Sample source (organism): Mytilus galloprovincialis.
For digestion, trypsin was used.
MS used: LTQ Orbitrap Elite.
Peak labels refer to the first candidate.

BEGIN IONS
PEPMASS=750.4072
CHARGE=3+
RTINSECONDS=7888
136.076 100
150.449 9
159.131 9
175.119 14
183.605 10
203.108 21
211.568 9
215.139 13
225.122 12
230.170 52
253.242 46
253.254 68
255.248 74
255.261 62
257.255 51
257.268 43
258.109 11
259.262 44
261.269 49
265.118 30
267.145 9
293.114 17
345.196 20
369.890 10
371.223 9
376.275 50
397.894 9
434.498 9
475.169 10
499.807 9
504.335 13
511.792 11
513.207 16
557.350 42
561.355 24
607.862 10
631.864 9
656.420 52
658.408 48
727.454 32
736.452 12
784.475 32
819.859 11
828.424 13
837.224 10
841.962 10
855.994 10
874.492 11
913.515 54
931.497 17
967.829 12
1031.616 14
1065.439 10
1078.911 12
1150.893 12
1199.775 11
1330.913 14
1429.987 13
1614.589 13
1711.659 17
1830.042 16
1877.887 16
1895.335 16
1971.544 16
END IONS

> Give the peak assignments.
imm(Y) at 136.076 | intact tag at 230.170 | int(AGE) at 258.109 | b1 at 345.196 | y1 at 376.275 | y2 at 504.335 | b3 at 557.350 | y3 at 561.355 | b4 at 656.420 | y4 at 658.408 | b5 at 727.454 | b6 at 784.475 | b7 at 913.515 | y7 at 931.497

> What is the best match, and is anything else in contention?
[+229.1629]-DVLVAGEYEISDAPGQK[+229.1629]
Confidence in the match: secure

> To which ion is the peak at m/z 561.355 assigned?
The signal at m/z 561.355 corresponds to y3, namely the last 3 residues (GQK), charge 1+.

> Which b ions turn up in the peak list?
b1, b3, b4, b5, b6 and b7.